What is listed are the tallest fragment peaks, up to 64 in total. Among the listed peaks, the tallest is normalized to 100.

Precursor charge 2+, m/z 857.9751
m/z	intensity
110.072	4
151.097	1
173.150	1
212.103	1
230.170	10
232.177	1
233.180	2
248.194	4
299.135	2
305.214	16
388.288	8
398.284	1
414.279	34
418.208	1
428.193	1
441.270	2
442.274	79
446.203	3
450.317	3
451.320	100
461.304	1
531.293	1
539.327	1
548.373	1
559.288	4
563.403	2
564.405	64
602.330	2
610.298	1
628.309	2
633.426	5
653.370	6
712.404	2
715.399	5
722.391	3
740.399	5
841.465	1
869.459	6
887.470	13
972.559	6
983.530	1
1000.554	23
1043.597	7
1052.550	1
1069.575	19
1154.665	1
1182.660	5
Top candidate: (tmtpro)-HPNSFIC(triox)LK(tmtpro), probability 0.90
Intensity explained: 81%; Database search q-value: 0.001; Protein match: Mimecan (OGN, P20774); Protein positions: 282-290; Species: Homo sapiens; Precursor neutral mass: 1713.936 Da; Order not shown by the fragments: none
Ion assignments:
mz,ion
451.320,y1
564.405,y2
715.399,y3
442.274,b1
539.327,b2
653.370,b3
740.399,b4
887.470,b5
1000.554,b6
722.391,b4-H2O
869.459,b5-H2O
983.530,b6-NH3
414.279,a1
712.404,a4
972.559,a6
212.103,int PN
299.135,int PNS
446.203,int PNSF
559.288,int PNSFI
110.072,H immonium
305.214,tag ion

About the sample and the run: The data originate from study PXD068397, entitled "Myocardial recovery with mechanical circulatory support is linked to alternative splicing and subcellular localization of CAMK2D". Taxon: Homo sapiens. Peptides were produced with trypsin as the protease. For these measurements the instrument was Q Exactive HF-X. Charge deconvolution was applied to those fragments whose charge was readable.